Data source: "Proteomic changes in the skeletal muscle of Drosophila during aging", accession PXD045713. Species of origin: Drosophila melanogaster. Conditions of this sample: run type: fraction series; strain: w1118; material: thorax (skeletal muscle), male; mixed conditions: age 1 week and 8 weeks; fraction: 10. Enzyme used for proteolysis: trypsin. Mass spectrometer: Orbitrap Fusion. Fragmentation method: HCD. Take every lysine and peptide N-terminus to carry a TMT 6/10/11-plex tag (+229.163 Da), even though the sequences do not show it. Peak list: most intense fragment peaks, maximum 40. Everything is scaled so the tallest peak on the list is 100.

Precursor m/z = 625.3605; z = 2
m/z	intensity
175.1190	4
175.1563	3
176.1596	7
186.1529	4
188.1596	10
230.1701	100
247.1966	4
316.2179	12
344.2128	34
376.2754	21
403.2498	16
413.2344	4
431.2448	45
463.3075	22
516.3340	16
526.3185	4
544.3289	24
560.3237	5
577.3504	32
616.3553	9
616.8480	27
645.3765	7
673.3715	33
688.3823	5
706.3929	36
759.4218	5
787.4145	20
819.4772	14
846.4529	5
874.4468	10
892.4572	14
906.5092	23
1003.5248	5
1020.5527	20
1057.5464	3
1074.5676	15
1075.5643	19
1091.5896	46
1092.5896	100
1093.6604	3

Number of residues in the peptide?
A total of 7 residues.

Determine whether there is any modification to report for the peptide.
No modification to report.

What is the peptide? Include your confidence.
* NSIENSK | 99%

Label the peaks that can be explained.
230.1701: whole tag
316.2179: a1+
344.2128: b1+
376.2754: y1+
403.2498: a2+
413.2344: b2-H2O+
431.2448: b2+
463.3075: y2+
516.3340: a3+
526.3185: b3-H2O+
544.3289: b3+
560.3237: y3-NH3+
577.3504: y3+
616.3553: prec-H2O++
616.8480: prec-NH3++
645.3765: a4+
673.3715: b4+
688.3823: y4-H2O+
706.3929: y4+
759.4218: a5+
787.4145: b5+
819.4772: y5+
846.4529: a6+
874.4468: b6+
906.5092: y6+

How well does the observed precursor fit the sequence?
The m/z calculates to 625.3613, so the error is -1.2 ppm.